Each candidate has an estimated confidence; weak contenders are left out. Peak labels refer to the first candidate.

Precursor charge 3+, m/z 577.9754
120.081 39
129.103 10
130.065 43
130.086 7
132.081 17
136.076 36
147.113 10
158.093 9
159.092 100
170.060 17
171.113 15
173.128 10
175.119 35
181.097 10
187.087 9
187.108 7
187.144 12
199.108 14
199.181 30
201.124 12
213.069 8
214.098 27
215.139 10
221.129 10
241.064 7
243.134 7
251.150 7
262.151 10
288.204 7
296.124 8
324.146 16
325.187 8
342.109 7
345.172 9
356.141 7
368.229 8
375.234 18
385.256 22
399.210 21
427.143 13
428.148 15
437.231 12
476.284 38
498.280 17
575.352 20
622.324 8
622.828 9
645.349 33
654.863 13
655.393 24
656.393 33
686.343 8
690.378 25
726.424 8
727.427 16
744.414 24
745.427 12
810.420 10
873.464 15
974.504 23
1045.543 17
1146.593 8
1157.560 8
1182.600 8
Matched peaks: 136.076 is Y immonium, 158.093 is y1-NH3, 159.092 is W immonium, 175.119 is y1, 199.181 is a2, 288.204 is y2, 375.234 is y3, 385.256 is a3, 437.231 is int. IWH, 476.284 is y4, 575.352 is y5, 690.378 is y6, 1157.560 is b9, 1182.600 is y10
Possible identities: {"LIWHLESYDVTSIR": "99%"}
PTMs: none
Elemental formula: C80H122N20O23
Precursor mass error: +3.0 ppm
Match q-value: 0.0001

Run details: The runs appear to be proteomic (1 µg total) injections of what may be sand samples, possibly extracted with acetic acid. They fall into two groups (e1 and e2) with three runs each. Proteins were cut into peptides with trypsin. Acquired with HCD fragmentation.